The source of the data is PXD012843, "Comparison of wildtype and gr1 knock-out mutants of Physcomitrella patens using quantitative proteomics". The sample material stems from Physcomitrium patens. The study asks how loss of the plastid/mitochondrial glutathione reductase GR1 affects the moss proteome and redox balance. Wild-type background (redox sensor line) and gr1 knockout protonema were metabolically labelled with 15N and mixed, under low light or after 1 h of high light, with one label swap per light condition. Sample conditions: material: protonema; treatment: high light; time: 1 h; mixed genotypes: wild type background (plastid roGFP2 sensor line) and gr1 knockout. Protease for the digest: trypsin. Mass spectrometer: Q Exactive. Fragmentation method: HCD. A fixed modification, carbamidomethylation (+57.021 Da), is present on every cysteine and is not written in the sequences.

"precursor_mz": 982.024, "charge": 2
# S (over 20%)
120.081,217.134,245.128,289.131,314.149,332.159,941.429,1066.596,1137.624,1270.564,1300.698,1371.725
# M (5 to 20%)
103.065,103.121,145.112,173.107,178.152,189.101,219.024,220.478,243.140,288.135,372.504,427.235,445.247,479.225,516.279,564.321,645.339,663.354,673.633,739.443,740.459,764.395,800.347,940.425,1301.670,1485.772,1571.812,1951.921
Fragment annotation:
  739.443 y7
  1066.596 y10
  1137.624 y11
  1300.698 y12
  1371.725 y13
  1571.812 y15
  245.128 b2
  479.225 b4
  663.354 b6
  645.339 b6-H2O
  217.134 a2
  314.149 internal-PFS-H2O
  332.159 internal-PFS
  445.247 internal-PFSI
  516.279 internal-PFSIA
  120.081 imm F
Matches:
1. FPFSIAYAPTEPVLGPTR (0.90)
Theoretical neutral mass: 1962.0251 Da
From protein: Uncharacterized protein (LOC112287841, A9SD86)
Residues: 172-189
Species: Physcomitrium patens